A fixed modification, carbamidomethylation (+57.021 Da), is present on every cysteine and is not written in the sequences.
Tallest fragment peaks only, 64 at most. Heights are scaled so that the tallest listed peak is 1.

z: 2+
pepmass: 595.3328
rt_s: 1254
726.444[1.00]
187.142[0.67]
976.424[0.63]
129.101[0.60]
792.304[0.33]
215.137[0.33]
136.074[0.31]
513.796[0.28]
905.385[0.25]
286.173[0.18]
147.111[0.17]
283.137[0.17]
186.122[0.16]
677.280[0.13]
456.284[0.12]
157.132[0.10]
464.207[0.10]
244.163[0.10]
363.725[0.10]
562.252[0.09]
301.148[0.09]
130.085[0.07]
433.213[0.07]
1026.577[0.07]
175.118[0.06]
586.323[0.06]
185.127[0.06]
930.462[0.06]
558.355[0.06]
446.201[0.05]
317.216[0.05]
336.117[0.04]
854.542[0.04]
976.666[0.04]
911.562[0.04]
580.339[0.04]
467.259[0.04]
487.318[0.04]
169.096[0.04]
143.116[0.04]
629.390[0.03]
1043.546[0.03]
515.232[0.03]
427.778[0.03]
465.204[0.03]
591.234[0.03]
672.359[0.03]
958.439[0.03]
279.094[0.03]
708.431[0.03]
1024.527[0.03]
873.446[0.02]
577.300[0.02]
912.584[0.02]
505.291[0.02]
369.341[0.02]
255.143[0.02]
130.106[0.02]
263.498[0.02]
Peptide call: YN[+0.9840]GKPAAGLGIK
Certainty: firm, 99%
Calculated mass: 1188.6503 Da | Explained intensity: 48% | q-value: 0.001
Fragment annotation: 129.101 y1-H2O | 130.085 y1-NH3 | 136.074 imm. Y | 147.111 y1 | 279.094 b2 | 301.148 int N[+0.9840]GK | 317.216 y3 | 336.117 b3 | 363.725 y8(2+) | 427.778 y9(2+) | 446.201 b4-H2O | 456.284 y10(2+) | 464.207 b4 | 467.259 int PAAGLG | 487.318 y5 | 505.291 y11-NH3(2+) | 513.796 y11(2+) | 558.355 y6 | 586.323 p-H2O(2+) | 629.390 y7 | 726.444 y8 | 854.542 y9 | 873.446 b9 | 911.562 y10 | 930.462 b10 | 1026.577 y11 | 1043.546 b11

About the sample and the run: Digested with trypsin. For these measurements the instrument was Orbitrap Exploris 480 and fragmentation was done by HCD.